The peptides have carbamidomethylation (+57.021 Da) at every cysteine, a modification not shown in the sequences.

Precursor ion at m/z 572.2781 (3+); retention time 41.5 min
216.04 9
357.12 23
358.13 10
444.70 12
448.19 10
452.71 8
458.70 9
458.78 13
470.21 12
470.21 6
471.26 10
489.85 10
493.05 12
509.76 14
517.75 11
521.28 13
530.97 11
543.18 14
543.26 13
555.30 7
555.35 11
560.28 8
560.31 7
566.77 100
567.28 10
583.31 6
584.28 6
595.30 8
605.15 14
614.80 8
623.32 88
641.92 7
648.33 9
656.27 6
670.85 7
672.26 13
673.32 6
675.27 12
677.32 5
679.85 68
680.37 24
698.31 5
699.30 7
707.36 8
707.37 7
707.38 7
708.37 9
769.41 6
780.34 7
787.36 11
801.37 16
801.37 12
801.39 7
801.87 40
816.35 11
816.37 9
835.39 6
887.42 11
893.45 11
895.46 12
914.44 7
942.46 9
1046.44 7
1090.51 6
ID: LY[+79.9663]LIDLAGSEDNRR [99%]
Mods: phosphorylation on Y2; Chemical formula: C70H116N21O27P; Error: +2.2 ppm; Share of listed intensity explained: 42%; Backbone bonds with an ion: 7 of 13; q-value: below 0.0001; Protein match: Kinesin-like protein KIF22 (KIF22, Q14807); Location: 270-283; Taxon: Homo sapiens; Order not shown by the fragments: A7-E10, D11-R14
Matched peaks:
566.77 y10^2+
623.32 y11^2+
679.85 y12^2+
357.12 b2
543.26 y4-NH3
801.37 y13^2+
470.21 b3
816.35 y7-NH3
216.04 immonium Y(ph)
452.71 y8^2+
560.28 y4
614.80 y11-NH3^2+
670.85 y12-H2O^2+
698.31 b5

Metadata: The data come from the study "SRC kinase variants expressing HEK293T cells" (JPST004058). Sample source (organism): Homo sapiens. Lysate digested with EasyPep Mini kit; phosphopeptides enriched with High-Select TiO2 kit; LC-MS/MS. Conditions of this sample: strain: HEK293T; material: cell lysate; extract: TiO2 phosphopeptide enrichment. The proteins were cleaved with trypsin.